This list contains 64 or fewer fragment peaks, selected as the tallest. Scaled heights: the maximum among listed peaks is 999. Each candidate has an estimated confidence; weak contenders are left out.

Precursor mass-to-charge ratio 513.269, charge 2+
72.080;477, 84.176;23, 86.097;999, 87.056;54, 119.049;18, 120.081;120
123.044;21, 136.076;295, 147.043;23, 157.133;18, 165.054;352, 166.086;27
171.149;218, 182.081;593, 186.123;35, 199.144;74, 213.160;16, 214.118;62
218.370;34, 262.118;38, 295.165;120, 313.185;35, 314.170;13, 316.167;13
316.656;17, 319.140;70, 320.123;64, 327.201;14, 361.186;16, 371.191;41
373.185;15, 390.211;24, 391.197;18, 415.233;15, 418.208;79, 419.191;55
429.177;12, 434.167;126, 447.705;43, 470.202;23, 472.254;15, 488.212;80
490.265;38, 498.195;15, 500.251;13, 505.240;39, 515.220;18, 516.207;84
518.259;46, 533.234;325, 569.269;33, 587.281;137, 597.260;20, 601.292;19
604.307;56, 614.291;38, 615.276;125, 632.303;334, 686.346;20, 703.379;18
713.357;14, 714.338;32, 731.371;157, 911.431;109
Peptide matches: {"VVDGFNVLY": "99%"}
Modifications: none; Formula: C49H72N10O14; Monoisotopic mass: 1024.5229 Da; Protein match: Pyridoxal-dependent decarboxylase domain-containing protein 1 (PDXDC1, Q6P996); Protein's organism: Homo sapiens; Order not shown by the fragments: none
Labelled peaks:
182.08: y1
295.17: y2
199.14: b2
314.17: b3
371.19: b4
518.26: b5
632.30: b6
731.37: b7
490.27: y4-H2O
500.25: b5-H2O
614.29: b6-H2O
615.28: b6-NH3
713.36: b7-H2O
714.34: b7-NH3
171.15: a2
604.31: a6
703.38: a7
186.12: internal-NV-CO
213.16: internal-VL
214.12: internal-NV
262.12: internal-FN
319.14: internal-GFN
320.12: internal-DGF
327.20: internal-NVL
361.19: internal-FNV
418.21: internal-GFNV
419.19: internal-VDGF
434.17: internal-DGFN
72.08: immonium V
86.10: immonium L/I
87.06: immonium N
120.08: immonium F
136.08: immonium Y

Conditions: The sample was obtained from Homo sapiens. Sample details: extract: MHC class I immunoprecipitated peptides. Protease: none. Acquisition instrument: orbitrap.